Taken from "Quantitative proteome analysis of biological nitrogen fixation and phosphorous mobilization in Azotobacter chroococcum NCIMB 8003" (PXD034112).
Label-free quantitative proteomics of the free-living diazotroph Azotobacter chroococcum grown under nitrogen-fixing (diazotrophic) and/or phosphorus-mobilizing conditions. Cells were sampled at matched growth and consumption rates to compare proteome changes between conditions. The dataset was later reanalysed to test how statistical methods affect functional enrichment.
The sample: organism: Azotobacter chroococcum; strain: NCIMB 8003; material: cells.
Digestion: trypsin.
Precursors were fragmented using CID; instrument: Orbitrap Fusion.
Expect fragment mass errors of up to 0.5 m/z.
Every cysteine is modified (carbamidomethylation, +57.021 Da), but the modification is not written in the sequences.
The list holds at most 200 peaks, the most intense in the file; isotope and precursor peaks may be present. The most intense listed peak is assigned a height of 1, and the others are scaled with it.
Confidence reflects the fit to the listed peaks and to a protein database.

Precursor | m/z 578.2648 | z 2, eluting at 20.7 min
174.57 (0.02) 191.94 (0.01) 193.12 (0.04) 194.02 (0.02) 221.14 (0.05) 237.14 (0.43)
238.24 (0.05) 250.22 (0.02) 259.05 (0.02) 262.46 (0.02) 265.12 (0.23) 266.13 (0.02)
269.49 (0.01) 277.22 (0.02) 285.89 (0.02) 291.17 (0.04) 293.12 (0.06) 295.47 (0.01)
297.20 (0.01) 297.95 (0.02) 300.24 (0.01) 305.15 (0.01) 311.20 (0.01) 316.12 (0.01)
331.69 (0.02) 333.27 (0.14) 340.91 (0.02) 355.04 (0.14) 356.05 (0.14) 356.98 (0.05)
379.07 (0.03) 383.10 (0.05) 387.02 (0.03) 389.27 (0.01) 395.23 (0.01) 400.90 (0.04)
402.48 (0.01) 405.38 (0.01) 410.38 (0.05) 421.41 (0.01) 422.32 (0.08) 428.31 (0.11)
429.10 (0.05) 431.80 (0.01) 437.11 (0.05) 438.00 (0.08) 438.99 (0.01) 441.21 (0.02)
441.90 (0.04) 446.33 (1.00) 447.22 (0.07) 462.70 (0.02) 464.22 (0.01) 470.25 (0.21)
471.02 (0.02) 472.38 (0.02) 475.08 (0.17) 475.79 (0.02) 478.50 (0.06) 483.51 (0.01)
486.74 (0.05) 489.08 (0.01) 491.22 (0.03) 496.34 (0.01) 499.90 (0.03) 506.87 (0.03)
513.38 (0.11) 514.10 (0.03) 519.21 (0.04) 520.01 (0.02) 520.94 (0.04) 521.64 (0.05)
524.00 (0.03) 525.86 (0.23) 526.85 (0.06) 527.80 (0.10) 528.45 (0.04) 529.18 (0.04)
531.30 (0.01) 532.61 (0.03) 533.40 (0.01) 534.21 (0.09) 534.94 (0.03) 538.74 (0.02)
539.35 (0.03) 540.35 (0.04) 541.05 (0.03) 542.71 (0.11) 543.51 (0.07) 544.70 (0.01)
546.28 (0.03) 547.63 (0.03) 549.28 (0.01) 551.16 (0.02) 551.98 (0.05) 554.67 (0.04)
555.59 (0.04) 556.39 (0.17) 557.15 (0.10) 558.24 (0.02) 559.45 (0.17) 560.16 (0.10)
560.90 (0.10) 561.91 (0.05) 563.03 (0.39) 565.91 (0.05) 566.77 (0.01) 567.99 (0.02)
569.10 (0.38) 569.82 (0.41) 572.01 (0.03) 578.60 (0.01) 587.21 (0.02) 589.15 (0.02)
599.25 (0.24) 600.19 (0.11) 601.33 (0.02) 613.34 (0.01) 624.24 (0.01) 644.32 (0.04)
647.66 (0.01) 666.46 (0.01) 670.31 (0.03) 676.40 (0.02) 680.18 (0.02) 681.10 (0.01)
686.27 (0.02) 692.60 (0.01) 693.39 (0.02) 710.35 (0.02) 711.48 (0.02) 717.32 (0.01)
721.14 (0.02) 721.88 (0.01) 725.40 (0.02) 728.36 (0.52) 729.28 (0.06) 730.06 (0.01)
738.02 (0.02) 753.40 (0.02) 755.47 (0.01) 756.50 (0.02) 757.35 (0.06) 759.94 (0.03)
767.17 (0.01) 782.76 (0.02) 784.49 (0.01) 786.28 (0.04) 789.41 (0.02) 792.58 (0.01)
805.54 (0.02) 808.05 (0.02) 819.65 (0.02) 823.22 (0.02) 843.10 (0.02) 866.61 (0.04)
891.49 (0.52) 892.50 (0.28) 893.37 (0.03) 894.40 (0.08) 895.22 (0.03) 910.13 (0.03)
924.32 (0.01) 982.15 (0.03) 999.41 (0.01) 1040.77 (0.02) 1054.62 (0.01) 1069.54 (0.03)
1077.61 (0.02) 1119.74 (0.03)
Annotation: 333.27: y3; 470.25: y4; 599.25: y5; 728.36: y6; 891.49: y7; 446.33: y7++; 527.80: y8++; 265.12: b2; 428.31: b3; 823.22: b6; 894.40: b7; 710.35: y6-H2O; 237.14: a2; 569.10: precursor-H2O++; 600.19: y5 iso1; 729.28: y6 iso1; 892.50: y7 iso1; 895.22: b7 iso1
Candidate: TYYEEHASR
Confidence in the match: 0.99
Mods: none; Molecular formula: C50H70N14O18; Matched intensity: 42%; Cleavages seen: 7 of 8; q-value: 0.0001; Measured neutral mass: 1154.515 Da